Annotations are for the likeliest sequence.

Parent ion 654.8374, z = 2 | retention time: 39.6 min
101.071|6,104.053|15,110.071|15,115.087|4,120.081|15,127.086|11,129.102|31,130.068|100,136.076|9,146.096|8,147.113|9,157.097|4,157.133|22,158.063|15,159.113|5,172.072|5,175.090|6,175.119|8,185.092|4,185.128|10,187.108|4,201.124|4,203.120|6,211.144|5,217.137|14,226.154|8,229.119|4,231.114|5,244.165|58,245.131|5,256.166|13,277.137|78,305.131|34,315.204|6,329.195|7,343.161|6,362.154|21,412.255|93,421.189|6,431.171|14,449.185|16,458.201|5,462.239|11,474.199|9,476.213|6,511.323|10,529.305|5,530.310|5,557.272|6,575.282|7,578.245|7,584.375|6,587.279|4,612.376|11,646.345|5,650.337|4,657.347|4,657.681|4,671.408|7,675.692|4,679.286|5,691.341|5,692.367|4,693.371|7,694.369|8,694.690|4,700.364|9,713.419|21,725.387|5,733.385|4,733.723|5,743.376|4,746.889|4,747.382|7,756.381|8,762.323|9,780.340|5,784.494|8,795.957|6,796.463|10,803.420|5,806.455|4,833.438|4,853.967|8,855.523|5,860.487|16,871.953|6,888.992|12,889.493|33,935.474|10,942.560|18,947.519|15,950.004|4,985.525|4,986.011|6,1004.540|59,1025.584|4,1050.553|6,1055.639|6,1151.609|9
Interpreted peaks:
- 147.113: y1
- 244.165: y2
- 315.204: y3
- 412.255: y4
- 511.323: y5
- 612.376: y6
- 713.419: y7
- 860.487: y8
- 947.519: y9
- 1004.540: y10
- 1151.609: y11
- 158.063: b1
- 305.131: b2
- 362.154: b3
- 449.185: b4
- 129.102: y1-H2O
- 226.154: y2-H2O
- 431.171: b4-H2O
- 578.245: b5-H2O
- 679.286: b6-H2O
- 780.340: b7-H2O
- 130.068: a1
- 277.137: a2
- 421.189: a4
- 201.124: internal TV
- 104.053: imm(M)
- 120.081: imm(F)
Peptide call: (+26.02)-MFGSFTTVPAPK (very likely)
Modified residues: an acetaldehyde adduct on the N-terminus | Calculated monoisotopic mass: 1307.6584 Da | Precursor error: +1.4 ppm | Bonds covered: 11 of 11 | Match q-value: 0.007 | Protein match: Polymer-forming cytoskeletal protein (Amuc_1454, B2UL03) | Residues: 1-12 | Protein's organism: Akkermansia muciniphila | Order not fixed by the main ion series: none

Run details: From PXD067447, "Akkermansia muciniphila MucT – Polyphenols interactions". Sample: Akkermansia muciniphila ATCC BAA-835. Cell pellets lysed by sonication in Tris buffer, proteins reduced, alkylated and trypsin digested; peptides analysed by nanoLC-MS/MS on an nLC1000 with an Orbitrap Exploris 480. Recorded for this sample: strain: MucT (ATCC BAA-835); material: cells; medium: basal medium; treatment: vehicle control; time: 12 h. The sample was digested using trypsin. MS2 spectra: HCD, acquired on Orbitrap Exploris 480.